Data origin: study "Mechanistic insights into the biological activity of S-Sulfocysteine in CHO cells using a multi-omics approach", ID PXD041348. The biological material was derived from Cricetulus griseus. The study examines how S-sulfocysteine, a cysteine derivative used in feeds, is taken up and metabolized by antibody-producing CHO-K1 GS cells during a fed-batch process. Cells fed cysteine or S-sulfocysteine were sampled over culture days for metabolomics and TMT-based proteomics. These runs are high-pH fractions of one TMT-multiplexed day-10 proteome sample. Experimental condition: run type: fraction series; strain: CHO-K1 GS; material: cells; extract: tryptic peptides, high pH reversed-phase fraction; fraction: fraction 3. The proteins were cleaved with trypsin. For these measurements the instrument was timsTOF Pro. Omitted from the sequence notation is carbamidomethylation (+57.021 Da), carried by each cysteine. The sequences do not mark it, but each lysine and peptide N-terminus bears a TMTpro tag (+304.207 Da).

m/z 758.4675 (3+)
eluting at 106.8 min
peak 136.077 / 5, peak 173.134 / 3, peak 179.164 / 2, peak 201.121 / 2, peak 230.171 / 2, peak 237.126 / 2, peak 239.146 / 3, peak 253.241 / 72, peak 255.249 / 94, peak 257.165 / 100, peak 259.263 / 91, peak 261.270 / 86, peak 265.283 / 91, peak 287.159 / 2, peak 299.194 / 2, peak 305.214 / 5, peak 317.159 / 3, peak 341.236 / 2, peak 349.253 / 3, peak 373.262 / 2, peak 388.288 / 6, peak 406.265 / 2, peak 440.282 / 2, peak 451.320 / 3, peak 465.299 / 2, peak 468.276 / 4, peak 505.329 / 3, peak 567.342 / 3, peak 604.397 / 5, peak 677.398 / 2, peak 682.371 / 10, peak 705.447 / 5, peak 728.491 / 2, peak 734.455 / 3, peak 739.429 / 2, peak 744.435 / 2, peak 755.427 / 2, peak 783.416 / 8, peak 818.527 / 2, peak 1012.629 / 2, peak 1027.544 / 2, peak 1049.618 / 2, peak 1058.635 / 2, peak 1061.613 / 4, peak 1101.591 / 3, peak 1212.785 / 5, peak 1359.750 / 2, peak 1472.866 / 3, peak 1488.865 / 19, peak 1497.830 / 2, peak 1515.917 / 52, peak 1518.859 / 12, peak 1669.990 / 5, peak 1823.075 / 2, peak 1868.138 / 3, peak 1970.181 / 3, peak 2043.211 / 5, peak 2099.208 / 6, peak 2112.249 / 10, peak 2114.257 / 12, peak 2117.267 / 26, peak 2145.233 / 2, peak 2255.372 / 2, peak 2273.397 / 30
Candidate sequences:
  TVVTLQDSLEKK (prob. 90%)
Modifications: only the fixed ones
Chemical formula: C83[13C]21H180N18[15N]6O30
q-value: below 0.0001
Neutral mass: 2272.381 Da
Interpreted peaks:
peak 136.077 / 5 <none>, peak 173.134 / 3 <none>, peak 179.164 / 2 <none>, peak 201.121 / 2 <none>, peak 230.171 / 2 <none>, peak 237.126 / 2 <none>, peak 239.146 / 3 <none>, peak 253.241 / 72 <none>, peak 255.249 / 94 <none>, peak 257.165 / 100 <none>, peak 259.263 / 91 <none>, peak 261.270 / 86 <none>, peak 265.283 / 91 <none>, peak 287.159 / 2 <none>, peak 299.194 / 2 <none>, peak 305.214 / 5 <cleaved tag>, peak 317.159 / 3 <none>, peak 341.236 / 2 <none>, peak 349.253 / 3 <none>, peak 373.262 / 2 <none>, peak 388.288 / 6 <none>, peak 406.265 / 2 <b1>, peak 440.282 / 2 <none>, peak 451.320 / 3 <y1>, peak 465.299 / 2 <none>, peak 468.276 / 4 <none>, peak 505.329 / 3 <b2>, peak 567.342 / 3 <none>, peak 604.397 / 5 <b3>, peak 677.398 / 2 <none>, peak 682.371 / 10 <none>, peak 705.447 / 5 <b4>, peak 728.491 / 2 <none>, peak 734.455 / 3 <none>, peak 739.429 / 2 <none>, peak 744.435 / 2 <none>, peak 755.427 / 2 <none>, peak 783.416 / 8 <none>, peak 818.527 / 2 <b5>, peak 1012.629 / 2 <none>, peak 1027.544 / 2 <none>, peak 1049.618 / 2 <none>, peak 1058.635 / 2 <none>, peak 1061.613 / 4 <b7>, peak 1101.591 / 3 <none>, peak 1212.785 / 5 <y5>, peak 1359.750 / 2 <none>, peak 1472.866 / 3 <none>, peak 1488.865 / 19 <none>, peak 1497.830 / 2 <none>, peak 1515.917 / 52 <none>, peak 1518.859 / 12 <none>, peak 1669.990 / 5 <y9>, peak 1823.075 / 2 <b11>, peak 1868.138 / 3 <y11>, peak 1970.181 / 3 <none>, peak 2043.211 / 5 <none>, peak 2099.208 / 6 <none>, peak 2112.249 / 10 <none>, peak 2114.257 / 12 <none>, peak 2117.267 / 26 <none>, peak 2145.233 / 2 <none>, peak 2255.372 / 2 <none>, peak 2273.397 / 30 <precursor>